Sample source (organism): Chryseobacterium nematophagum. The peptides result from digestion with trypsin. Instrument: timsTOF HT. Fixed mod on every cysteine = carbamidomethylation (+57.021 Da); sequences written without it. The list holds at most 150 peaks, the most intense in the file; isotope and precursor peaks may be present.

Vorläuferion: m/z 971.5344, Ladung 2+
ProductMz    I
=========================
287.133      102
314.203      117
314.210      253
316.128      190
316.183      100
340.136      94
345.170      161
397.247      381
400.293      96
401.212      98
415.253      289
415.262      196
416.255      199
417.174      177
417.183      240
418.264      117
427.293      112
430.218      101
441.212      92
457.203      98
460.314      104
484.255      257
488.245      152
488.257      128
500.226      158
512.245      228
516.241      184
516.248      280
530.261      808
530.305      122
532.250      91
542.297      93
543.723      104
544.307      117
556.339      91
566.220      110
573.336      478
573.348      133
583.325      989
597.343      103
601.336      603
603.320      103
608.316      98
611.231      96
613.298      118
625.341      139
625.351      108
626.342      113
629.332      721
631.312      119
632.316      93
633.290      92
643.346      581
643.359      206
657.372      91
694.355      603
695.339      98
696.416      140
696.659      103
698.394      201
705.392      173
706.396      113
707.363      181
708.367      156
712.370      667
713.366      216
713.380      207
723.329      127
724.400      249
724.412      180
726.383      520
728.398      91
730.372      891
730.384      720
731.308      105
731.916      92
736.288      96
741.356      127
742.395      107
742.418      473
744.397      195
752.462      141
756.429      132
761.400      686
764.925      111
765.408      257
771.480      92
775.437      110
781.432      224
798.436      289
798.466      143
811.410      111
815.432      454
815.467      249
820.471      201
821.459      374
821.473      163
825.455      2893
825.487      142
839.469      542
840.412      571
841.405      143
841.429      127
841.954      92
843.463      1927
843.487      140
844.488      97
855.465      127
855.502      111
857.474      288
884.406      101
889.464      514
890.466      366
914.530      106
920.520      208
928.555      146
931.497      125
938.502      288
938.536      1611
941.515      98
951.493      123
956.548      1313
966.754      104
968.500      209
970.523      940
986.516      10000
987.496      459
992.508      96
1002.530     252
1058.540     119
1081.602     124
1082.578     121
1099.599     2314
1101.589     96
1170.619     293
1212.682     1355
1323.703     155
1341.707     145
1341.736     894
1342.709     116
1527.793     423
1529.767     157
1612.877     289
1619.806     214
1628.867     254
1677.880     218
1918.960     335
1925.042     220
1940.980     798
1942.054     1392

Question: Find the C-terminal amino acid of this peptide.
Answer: Lysine, symbol K.

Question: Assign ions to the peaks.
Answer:
ion	m/z
y4	460.31
y7	761.40
y8	889.46
y9	986.52
y10	1099.60
y11	1212.68
y12	1341.74
y13	1527.79
y14	1628.87
b3	314.21
b4	415.25
b5	601.34
b6	730.37
b7	843.46
b8	956.55
y9-18	968.50
y10-18	1081.60
y10-17	1082.58
y12-18	1323.70
y15-18^2+	855.47
b4-18	397.25
b5-18	583.33
b6-18	712.37
b7-18	825.46
b8-18	938.54
a5	573.34
a7	815.47
a8	928.56
prec	1942.05
int WE	316.13
int TWE	417.17
int VTWE	516.25
int TWEL	530.26
int WELL	542.30
y8 M+1	890.47

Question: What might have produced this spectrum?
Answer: TIVTWELLPQGDETLVK
Chance of being right: 99%

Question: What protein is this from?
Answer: SRPBCC domain-containing protein (D1632_08890, A0A3M7LAE9), residues 85 to 101.

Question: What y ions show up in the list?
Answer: y4, y7, y8, y9, y10, y11, y12, y13 and y14.